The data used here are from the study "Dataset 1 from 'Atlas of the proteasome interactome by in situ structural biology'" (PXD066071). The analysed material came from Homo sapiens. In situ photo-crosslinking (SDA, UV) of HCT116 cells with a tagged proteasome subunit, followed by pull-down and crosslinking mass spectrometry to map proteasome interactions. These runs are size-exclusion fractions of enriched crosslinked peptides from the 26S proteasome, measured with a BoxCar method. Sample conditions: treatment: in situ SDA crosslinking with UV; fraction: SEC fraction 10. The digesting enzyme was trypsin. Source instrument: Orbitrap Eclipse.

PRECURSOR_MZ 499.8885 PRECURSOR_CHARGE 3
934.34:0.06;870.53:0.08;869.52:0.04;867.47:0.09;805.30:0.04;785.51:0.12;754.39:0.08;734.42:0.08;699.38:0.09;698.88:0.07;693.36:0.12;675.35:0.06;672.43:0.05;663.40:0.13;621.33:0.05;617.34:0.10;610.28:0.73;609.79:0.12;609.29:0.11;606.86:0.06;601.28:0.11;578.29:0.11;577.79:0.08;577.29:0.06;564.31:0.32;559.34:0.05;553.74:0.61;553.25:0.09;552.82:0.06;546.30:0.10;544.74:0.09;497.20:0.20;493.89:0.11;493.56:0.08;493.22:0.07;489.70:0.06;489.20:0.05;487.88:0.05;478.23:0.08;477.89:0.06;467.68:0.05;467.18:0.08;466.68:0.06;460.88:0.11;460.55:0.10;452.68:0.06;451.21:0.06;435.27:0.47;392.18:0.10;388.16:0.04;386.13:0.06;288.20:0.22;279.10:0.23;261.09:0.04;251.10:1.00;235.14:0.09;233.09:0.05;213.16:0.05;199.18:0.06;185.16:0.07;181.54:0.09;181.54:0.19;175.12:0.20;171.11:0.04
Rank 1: DYLLM[+15.9949]EEEFIR and an aluminium ion in place of three protons (+23.958 Da), position not fixed by the fragments (0.90)
Protein match: 26S proteasome regulatory subunit 4 (PSMC1, P62191); Protein positions: 70-80; Protein's organism: Homo sapiens; Measured neutral mass: 1496.644 Da
Matched peaks: [(175.12, "y1+"), (288.20, "y2+"), (435.27, "y3+"), (564.31, "y4+"), (693.36, "y5+"), (497.20, "y7++"), (553.74, "y8++"), (610.28, "y9++"), (279.10, "b2+"), (392.18, "b3+"), (805.30, "b6+"), (934.34, "b7+"), (546.30, "y4-H2O+"), (675.35, "y5-H2O+"), (544.74, "y8-H2O++"), (578.29, "y9-CH4SO++"), (601.28, "y9-H2O++"), (261.09, "b2-H2O+"), (251.10, "a2+"), (493.89, "precursor-H2O+++")]